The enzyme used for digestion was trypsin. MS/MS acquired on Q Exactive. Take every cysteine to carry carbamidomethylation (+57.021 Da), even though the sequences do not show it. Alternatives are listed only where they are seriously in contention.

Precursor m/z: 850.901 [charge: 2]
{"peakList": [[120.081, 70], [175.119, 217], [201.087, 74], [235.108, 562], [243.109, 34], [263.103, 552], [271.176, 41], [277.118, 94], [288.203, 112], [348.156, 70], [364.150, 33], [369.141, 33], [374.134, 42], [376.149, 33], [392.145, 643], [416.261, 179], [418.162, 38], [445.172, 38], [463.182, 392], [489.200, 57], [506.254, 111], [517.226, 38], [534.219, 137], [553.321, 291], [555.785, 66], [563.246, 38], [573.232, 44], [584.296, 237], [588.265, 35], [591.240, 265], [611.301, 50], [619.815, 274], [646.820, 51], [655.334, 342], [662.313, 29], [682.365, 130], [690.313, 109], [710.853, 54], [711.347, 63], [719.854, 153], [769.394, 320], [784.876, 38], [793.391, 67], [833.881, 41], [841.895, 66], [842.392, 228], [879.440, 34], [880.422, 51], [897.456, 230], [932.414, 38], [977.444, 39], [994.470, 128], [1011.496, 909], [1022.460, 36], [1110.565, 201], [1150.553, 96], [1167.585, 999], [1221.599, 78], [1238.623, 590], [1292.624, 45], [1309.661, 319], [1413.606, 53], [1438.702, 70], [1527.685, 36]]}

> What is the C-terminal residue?
That is arginine (R).

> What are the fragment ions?
175.119 y_1 +R, 288.203 y_2 +I, 416.261 y_3 +Q, 553.321 y_4 +H, 682.365 y_5 +E, 769.394 y_6 +S, 897.456 y_7 +Q, 1011.496 y_8 +N, 506.254 y_8 2+, 1110.565 y_9 +V, 555.785 y_9 2+, 1167.585 y_10 +G, 584.296 y_10 2+, 1238.623 y_11 +A, 619.815 y_11 2+, 1309.661 y_12 +A, 655.334 y_12 2+, 1438.702 y_13 +E, 719.854 y_13 2+, 793.391 y_14 2+ +F, 263.103 b_2 +DF, 392.145 b_3 +E, 463.182 b_4 +A, 534.219 b_5 +A, 591.240 b_6 +G, 690.313 b_7 +V, 932.414 b_9 +NQ, 1413.606 b_13, 271.176 y_2-NH3, 879.440 y_7-H2O, 880.422 y_7-NH3, 994.470 y_8-NH3, 1150.553 y_10-NH3, 1221.599 y_11-NH3, 611.301 y_11-NH3 2+, 1292.624 y_12-NH3, 646.820 y_12-NH3 2+, 710.853 y_13-H2O 2+, 711.347 y_13-NH3 2+, 784.876 y_14-NH3 2+, 374.134 b_3-H2O, 445.172 b_4-H2O, 573.232 b_6-H2O, 235.108 a_2, 364.150 a_3, 563.246 a_6, 662.313 a_7, 841.895 p-H2O 2+, 842.392 p-NH3 2+, 201.087 int(EA), 243.109 int(NQ), 277.118 int(FE), 348.156 int(FEA), 120.081 imm(F)

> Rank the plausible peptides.
DFEAAGVNQSEHQIR - high